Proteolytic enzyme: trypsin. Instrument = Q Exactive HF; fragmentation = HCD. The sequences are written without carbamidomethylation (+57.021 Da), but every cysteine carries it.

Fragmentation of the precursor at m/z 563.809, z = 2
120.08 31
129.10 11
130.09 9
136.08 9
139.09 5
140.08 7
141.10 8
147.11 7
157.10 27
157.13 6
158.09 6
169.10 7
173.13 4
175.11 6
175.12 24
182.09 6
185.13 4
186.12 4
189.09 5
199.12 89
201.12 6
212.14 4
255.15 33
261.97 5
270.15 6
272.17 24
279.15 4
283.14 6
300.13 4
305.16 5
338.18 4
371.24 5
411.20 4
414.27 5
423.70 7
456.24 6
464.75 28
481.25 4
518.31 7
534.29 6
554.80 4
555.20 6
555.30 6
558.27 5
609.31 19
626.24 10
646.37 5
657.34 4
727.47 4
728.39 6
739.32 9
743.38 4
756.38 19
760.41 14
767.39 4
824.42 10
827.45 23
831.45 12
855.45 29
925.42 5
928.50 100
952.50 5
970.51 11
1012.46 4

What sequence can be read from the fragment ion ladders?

In neutral form, the 2+ precursor at m/z 563.809 has a mass of 1125.603 Da.

Series: y; read from: C-terminus; start: water plus a proton (19.018):
y1 175.12: +156.10 = R
y2 272.17: +97.05 = P
y3 371.24: +99.07 = V
y4 518.31: +147.07 = F
y5 646.37: +128.06 = Q
y6 760.41: +114.04 = N
y7 831.45: +71.04 = A
y8 928.50: +97.05 = P
Taking the last y ion from MH+ leaves 198.11 = a gap consistent with P + T

We read the b series from the N-terminus, starting from a proton (1.007):
b 199.12: +198.11 = a gap consistent with P + T
b 481.25: +282.13 = an open gap
b 609.31: +128.06 = Q
b 756.38: +147.07 = F
b 855.45: +99.07 = V
b 952.50: +97.05 = P
Step from the final b ion to the whole peptide (MH+ - H2O): 156.10 = R

That gives {198.11}PANQFVPR; these steps do not settle the rest.

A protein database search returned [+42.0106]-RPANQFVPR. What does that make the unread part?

198.11: [+42.0106]-R, 198.112 by calculation
Whole peptide: calculated 1125.604 Da, measured 1125.603.

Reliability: probable, 85%
Fragment annotation: immonium F = 120.08 | internal PA-CO = 141.10 | y1-NH3+ = 158.09 | internal PA = 169.10 | y1+ = 175.12 | b1+ = 199.12 | y2-NH3+ = 255.15 | y2+ = 272.17 | b2-NH3+ = 279.15 | internal PAN = 283.14 | b5++ = 305.16 | y3+ = 371.24 | internal PANQ = 411.20 | y8-NH3++ = 456.24 | y8++ = 464.75 | b4+ = 481.25 | y4+ = 518.31 | prec-H2O++ = 554.80 | prec-NH3++ = 555.30 | internal PANQF = 558.27 | b5+ = 609.31 | y5+ = 646.37 | internal PANQFV = 657.34 | a6+ = 728.39 | y6-NH3+ = 743.38 | b6+ = 756.38 | y6+ = 760.41 | a7+ = 827.45 | y7+ = 831.45 | b7+ = 855.45 | y8+ = 928.50 | b8+ = 952.50